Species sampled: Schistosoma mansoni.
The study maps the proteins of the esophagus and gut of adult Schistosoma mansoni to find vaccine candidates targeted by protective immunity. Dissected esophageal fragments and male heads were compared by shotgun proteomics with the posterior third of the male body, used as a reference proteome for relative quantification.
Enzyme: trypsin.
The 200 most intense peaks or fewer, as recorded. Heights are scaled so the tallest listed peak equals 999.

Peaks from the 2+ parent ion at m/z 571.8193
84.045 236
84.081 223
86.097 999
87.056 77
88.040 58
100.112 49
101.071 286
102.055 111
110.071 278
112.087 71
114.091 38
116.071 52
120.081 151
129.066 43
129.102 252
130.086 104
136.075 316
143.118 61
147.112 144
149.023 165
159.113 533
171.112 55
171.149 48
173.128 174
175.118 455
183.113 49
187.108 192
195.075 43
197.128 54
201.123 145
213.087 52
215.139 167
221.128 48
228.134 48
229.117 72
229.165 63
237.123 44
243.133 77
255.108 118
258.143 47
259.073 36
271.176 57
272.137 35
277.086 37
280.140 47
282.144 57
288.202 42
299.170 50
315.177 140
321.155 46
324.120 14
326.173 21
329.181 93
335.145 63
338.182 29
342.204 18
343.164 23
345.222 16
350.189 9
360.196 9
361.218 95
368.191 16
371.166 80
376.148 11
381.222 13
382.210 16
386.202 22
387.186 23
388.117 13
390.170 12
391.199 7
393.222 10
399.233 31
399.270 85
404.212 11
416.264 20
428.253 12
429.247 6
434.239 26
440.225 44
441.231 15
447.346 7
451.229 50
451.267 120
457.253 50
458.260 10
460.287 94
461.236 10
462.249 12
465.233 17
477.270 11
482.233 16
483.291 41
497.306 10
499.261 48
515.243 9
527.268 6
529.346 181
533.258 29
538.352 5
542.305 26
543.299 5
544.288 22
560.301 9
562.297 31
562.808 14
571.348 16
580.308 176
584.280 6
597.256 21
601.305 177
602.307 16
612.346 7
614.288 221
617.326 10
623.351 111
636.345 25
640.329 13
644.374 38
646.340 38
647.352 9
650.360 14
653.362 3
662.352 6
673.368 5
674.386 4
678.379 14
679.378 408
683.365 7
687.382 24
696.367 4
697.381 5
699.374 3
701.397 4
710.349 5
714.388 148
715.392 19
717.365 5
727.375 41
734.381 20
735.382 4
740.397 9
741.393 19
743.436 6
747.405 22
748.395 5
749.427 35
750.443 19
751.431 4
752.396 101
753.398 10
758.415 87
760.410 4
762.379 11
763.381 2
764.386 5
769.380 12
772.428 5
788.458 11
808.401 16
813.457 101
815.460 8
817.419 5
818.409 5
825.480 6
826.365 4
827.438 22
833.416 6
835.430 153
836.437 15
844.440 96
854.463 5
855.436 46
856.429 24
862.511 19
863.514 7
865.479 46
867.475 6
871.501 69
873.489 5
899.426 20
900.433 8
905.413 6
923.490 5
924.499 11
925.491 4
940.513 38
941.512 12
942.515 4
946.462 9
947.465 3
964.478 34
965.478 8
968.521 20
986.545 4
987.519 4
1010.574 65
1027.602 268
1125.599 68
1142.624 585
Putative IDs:
1. DRLNDIQLR (prob. 99%)
Formula: C47H83N17O16
Calculated mass: 1141.6204 Da
Precursor error: +3.2 ppm
Matched intensity: 35%
Bonds covered: 8 of 8
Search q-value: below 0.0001
Species: Schistosoma mansoni
Measured neutral mass: 1141.624 Da
Stretches of unproven order: none
Ion assignments: 84.045 imm(Q-NH3) | 86.097 imm(L/I) | 87.056 imm(N) | 88.040 a1 | 101.071 imm(Q) | 112.087 imm(R-NH3) | 175.118 y1 | 255.108 b2-NH3 | 271.176 y2-NH3 | 272.137 b2 | 288.202 y2 | 343.164 internal LND | 368.191 b3-NH3 | 399.233 y3-NH3 | 416.264 y3 | 482.233 b4-NH3 | 499.261 b4 | 529.346 y4 | 562.808 prec-H2O++ | 597.256 b5-NH3 | 614.288 b5 | 644.374 y5 | 699.374 a6 | 710.349 b6-NH3 | 727.375 b6 | 740.397 y6-H2O | 741.393 y6-NH3 | 758.415 y6 | 827.438 a7 | 854.463 y7-NH3 | 855.436 b7 | 871.501 y7 | 968.521 b8 | 1010.574 y8-NH3 | 1027.602 y8 | 1142.624 prec
Likely also present: LEM[Oxidation]EYVSVR/2 at m/z 571.28, with 243.133 b2 | 361.218 y3 | 390.170 b3 | 460.287 y4 | 623.351 y5 | 752.396 y6 | 899.426 y7